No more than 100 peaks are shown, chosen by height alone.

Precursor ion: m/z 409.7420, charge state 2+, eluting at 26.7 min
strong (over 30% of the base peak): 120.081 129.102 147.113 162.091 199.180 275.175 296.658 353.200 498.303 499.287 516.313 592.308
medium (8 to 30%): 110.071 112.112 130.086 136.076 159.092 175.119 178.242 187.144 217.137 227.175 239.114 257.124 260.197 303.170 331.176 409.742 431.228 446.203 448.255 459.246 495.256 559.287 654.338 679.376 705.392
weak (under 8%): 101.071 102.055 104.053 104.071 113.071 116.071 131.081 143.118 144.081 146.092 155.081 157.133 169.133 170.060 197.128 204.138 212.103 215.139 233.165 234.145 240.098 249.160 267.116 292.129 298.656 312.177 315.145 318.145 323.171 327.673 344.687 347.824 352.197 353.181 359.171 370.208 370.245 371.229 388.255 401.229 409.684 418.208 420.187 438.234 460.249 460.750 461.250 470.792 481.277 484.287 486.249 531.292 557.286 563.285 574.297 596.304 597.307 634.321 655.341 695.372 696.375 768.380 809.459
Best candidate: LLPGGFSK
Match probability: 99%
Mods: none
Theoretical neutral mass: 817.4698 Da
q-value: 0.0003
Protein match: Diacylglycerol kinase theta (DGKQ, P52824)
Location: 251-258
Organism: Homo sapiens
Precursor neutral mass: 817.469 Da
Fragment ions:
y6: 592.308
y6^2: 296.658
y1-18: 129.102
a2: 199.180
y7^2: 353.200
y1: 147.113
imm F: 120.081
p^2: 409.742
y1-17: 130.086
y7: 705.392
y5: 495.256
internal PGGFS: 446.203
b2: 227.175
y7-17^2: 344.687
internal PGGF: 359.171
internal PGG: 212.103
y2: 234.145
y4: 438.234
p-17^2: 401.229
y6-18: 574.297
internal GFS: 292.129

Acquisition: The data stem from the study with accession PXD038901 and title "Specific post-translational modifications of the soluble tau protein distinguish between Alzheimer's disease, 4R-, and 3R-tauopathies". The sample under study is from Homo sapiens. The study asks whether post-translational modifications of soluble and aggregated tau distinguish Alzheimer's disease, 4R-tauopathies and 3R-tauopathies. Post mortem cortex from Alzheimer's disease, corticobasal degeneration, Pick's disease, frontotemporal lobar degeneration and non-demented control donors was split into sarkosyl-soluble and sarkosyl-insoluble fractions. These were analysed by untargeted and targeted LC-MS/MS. Conditions of this sample: material: post mortem brain cortex. The sample was digested using trypsin. Fragmentation was carried out by HCD, with Orbitrap Fusion Lumos as the instrument.